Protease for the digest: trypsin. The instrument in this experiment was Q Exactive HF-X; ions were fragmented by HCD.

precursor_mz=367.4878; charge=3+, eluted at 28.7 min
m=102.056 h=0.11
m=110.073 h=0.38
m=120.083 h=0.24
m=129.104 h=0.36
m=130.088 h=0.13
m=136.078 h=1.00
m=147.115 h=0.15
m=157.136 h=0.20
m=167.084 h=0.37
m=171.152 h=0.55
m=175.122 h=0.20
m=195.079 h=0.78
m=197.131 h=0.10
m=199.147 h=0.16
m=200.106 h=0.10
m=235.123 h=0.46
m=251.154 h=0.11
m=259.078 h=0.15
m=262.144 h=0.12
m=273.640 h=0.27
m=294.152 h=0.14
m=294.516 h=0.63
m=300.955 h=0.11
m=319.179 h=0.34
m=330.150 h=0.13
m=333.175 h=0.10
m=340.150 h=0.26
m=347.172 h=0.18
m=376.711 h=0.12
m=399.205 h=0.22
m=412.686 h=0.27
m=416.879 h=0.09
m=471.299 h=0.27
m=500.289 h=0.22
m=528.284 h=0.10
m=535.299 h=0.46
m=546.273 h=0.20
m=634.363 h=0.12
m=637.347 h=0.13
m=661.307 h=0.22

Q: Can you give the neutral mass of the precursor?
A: Evaluating 3 × (m/z − 1.00728) gives 1099.442 Da.

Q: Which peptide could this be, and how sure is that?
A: EM[+15.9949]YDFHDK (prob. 99%)

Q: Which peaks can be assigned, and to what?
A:
m/z 136.08: Y immonium
m/z 110.07: H immonium
m/z 129.10: y1-H2O
m/z 412.69: y6^2+
m/z 273.64: y4^2+
m/z 120.08: F immonium
m/z 399.21: y3
m/z 661.31: y5
m/z 546.27: y4
m/z 259.08: b2-H2O
m/z 147.12: y1
m/z 130.09: y1-NH3
m/z 262.14: y2
m/z 102.06: a1
m/z 200.11: y3^2+

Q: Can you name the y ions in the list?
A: y1, y2, y3, y4, y5 and y6.

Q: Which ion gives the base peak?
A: The peak at m/z 136.078 is Y immonium: the immonium ion of tyrosine.